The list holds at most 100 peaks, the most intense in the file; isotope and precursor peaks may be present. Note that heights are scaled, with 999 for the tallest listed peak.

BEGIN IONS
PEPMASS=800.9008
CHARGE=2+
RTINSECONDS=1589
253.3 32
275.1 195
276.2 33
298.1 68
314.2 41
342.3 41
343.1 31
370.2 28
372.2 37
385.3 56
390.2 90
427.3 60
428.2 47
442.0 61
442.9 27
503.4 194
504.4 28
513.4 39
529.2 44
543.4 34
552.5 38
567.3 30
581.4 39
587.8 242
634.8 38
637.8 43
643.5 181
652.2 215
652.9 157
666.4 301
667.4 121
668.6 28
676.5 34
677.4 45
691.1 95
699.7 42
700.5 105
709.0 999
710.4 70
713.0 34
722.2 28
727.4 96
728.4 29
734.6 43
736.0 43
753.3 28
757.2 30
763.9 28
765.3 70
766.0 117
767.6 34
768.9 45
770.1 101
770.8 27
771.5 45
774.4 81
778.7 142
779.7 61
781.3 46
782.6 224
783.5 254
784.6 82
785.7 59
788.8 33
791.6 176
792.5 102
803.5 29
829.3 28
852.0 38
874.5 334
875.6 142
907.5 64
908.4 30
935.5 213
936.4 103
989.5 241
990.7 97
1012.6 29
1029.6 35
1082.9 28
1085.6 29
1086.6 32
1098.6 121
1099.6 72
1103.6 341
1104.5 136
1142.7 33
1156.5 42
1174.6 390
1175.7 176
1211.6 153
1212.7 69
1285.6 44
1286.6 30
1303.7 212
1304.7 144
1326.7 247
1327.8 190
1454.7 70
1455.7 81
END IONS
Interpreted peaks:
275.1 → y3
390.2 → y4
503.4 → y5
666.4 → y6
803.5 → y7
874.5 → y8
989.5 → y9
1103.6 → y10
1174.6 → y11
587.8 → y11(2+)
1303.7 → y12
709.0 → y13(2+)
427.3 → b4
727.4 → b7
935.5 → b9
1098.6 → b10
1211.6 → b11
1326.7 → b12
1454.7 → b14
372.2 → y4-18
1085.6 → y10-18
1086.6 → y10-17
1156.5 → y11-18
1285.6 → y12-18
643.5 → y12-18(2+)
710.4 → b7-17
781.3 → b8-17
907.5 → a9
504.4 → y5+i
667.4 → y6+i
728.4 → b7+i
875.6 → y8+i
936.4 → b9+i
990.7 → y9+i
1099.6 → b10+i
1104.5 → y10+i
1175.7 → y11+i
1212.7 → b11+i
1304.7 → y12+i
1327.8 → b12+i
Plausible peptides:
- ALLEANDAHYIDGAK (0.99)
PTMs: none; Molecular formula: C70H109N19O24; Precursor error: -1.4 ppm; Intensity explained: 63%; Protein match: Uncharacterized protein (Tb10.70.6170, Q38C69); Residues: 60-74; Taxon: Trypanosoma brucei; Precursor neutral mass: 1599.787 Da; Stretches of unproven order: A1-L2, G13-A14

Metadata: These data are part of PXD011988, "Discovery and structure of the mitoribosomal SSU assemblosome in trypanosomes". Taxonomy: Trypanosoma brucei brucei TREU927. Recorded for this sample: strain: TREU927; material: affinity-purified mitoribosomal small subunit assembly intermediate. Digestion of the proteins employed trypsin. MS used: LTQ Orbitrap Elite. MS2 resolution: low (0.5 m/z tolerance).